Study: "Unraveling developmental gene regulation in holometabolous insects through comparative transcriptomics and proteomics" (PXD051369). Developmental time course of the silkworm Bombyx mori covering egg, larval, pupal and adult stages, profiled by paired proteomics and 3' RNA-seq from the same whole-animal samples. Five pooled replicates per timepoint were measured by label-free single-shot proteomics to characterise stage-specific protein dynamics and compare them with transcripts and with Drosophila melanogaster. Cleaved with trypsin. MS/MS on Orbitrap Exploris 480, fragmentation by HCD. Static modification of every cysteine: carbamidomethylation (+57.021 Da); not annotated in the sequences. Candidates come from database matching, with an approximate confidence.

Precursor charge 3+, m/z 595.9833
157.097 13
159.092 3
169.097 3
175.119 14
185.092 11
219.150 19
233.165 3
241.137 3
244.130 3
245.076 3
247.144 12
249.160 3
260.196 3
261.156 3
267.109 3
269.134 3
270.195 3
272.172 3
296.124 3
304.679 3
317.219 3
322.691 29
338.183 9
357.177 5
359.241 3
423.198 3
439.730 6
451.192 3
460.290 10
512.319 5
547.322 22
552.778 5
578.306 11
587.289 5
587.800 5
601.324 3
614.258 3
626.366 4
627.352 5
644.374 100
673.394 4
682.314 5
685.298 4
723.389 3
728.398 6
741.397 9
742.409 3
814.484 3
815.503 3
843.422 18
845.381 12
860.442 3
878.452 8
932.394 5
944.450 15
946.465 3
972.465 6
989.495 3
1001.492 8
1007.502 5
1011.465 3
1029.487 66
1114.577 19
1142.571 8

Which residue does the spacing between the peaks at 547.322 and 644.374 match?
That is a gap of 97.052, so it matches proline (P) (residue mass 97.053).

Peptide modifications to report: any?
No, none to report.

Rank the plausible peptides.
IRLESEDEGIPSTAIR (prob. 0.99)

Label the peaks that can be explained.
175.119 [y1 +R]; 359.241 [y3 +AI]; 460.290 [y4 +T]; 547.322 [y5 +S]; 644.374 [y6 +P]; 322.691 [y6^2]; 814.484 [y8 +GI]; 270.195 [b2 +IR]; 512.319 [b4 +LE]; 728.398 [b6 +SE]; 843.422 [b7 +D]; 972.465 [b8 +E]; 1029.487 [b9 +G]; 1142.571 [b10 +I]; 626.366 [y6-H2O]; 627.352 [y6-NH3]; 1001.492 [a9]; 1114.577 [a10]; 157.097 [internal PS-CO]; 185.092 [internal PS]; 245.076 [internal ED]; 357.177 [internal PSTA]